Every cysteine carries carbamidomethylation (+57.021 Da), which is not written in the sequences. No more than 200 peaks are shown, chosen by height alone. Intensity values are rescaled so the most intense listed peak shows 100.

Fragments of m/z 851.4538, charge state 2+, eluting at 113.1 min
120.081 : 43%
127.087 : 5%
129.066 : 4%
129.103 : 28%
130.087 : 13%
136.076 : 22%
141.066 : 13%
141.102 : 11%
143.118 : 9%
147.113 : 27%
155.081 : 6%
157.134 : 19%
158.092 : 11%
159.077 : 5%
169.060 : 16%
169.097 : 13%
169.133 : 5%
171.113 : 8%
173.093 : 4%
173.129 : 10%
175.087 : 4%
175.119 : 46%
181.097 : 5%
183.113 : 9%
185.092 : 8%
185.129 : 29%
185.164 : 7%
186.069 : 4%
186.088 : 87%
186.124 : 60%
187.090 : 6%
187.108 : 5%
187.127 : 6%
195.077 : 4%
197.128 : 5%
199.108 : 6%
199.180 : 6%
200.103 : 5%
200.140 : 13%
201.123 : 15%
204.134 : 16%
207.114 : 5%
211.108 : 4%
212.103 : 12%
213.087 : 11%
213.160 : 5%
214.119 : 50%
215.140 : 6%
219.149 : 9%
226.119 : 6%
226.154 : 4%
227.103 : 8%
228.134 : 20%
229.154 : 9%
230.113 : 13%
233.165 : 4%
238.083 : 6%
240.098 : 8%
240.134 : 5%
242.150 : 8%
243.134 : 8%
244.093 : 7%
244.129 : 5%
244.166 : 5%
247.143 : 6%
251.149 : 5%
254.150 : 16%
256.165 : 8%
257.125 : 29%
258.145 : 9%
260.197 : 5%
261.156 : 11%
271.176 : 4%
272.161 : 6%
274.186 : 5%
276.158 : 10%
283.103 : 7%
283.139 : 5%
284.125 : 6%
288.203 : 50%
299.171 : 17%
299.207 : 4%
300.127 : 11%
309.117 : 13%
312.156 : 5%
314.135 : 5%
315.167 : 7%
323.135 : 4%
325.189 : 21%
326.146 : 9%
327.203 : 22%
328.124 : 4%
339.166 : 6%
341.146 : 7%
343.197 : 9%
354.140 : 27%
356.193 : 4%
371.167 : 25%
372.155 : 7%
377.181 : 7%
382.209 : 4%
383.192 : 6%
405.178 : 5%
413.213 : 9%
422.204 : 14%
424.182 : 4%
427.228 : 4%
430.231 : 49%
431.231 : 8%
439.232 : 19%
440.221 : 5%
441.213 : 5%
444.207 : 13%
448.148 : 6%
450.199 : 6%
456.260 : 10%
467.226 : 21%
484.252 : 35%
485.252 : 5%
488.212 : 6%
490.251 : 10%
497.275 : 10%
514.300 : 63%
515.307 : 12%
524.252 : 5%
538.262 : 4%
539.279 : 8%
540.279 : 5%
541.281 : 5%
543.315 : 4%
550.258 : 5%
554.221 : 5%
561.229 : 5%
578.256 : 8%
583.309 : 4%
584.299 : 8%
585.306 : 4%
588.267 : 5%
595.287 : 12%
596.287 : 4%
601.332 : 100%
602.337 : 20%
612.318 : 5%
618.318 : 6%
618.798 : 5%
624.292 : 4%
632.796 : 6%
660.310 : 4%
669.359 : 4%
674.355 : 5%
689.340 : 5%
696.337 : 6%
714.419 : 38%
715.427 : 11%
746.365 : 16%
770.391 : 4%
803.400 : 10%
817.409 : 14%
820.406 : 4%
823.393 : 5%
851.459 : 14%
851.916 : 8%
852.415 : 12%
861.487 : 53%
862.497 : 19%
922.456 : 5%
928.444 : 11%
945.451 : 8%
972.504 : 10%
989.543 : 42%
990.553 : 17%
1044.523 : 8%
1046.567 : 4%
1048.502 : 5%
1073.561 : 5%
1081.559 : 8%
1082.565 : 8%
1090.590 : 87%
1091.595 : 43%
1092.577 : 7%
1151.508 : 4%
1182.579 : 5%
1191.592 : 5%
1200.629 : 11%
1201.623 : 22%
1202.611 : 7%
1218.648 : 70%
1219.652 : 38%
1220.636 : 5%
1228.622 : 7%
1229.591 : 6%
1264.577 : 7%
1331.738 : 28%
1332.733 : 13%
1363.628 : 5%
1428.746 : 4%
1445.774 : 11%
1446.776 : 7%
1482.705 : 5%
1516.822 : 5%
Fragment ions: 120.08 [imm(F)], 158.09 [a2], 169.06 [b2-17], 173.13 [internal IS-28], 175.12 [y1], 183.11 [internal IS-18], 185.09 [internal SP], 186.09 [b2], 187.09 [b2 isotope], 199.11 [internal PE-28], 200.14 [internal NL-28], 201.12 [internal IS], 212.10 [internal QT-18], 215.14 [internal EI-28], 227.10 [internal PE], 228.13 [internal NL], 230.11 [internal QT], 240.10 [b3-17], 242.15 [internal LQ], 243.13 [internal EI], 257.13 [b3], 271.18 [y2-17], 288.20 [y2], 299.17 [internal ANL], 314.14 [internal SPE], 325.19 [internal LQT-18], 343.20 [internal LQT], 354.14 [b4-17], 356.19 [internal NLQ], 371.17 [b4], 377.18 [internal TQF], 413.21 [internal NANL], 427.23 [internal ANLQ], 456.26 [a5], 467.23 [b5-17], 484.25 [b5], 485.25 [b5 isotope], 497.28 [y4-17], 514.30 [y4], 515.31 [y4 isotope], 584.30 [y5-17], 585.31 [y5-17 isotope], 595.29 [b6-17], 596.29 [b6-17 isotope], 601.33 [y5], 602.34 [y5 isotope], 612.32 [b6], 696.34 [b7-17], 714.42 [y6], 715.43 [y6 isotope], 861.49 [y7], 862.50 [y7 isotope], 989.54 [y8], 990.55 [y8 isotope], 1073.56 [y9-17], 1090.59 [y9], 1091.60 [y9 isotope], 1200.63 [y10-18], 1201.62 [y10-17], 1218.65 [y10], 1219.65 [y10 isotope], 1331.74 [y11], 1332.73 [y11 isotope], 1428.75 [y12-17], 1445.77 [y12], 1446.78 [y12 isotope], 1516.82 [y13]
Match: ANANLQTQFISPEIR
Probability correct: 0.99
Mods: none
Chemical formula: C74H120N22O24
Error: +5.0 ppm
Share of listed intensity explained: 55%
Precursor neutral mass: 1700.893 Da
Order taken from the database: A1-N2, P12-E13

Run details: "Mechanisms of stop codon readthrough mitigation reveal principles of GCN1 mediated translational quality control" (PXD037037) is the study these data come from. The study covers Caenorhabditis elegans and Homo sapiens. Protease used: trypsin. Instrument used: Q Exactive HF. Fragmentation used: HCD.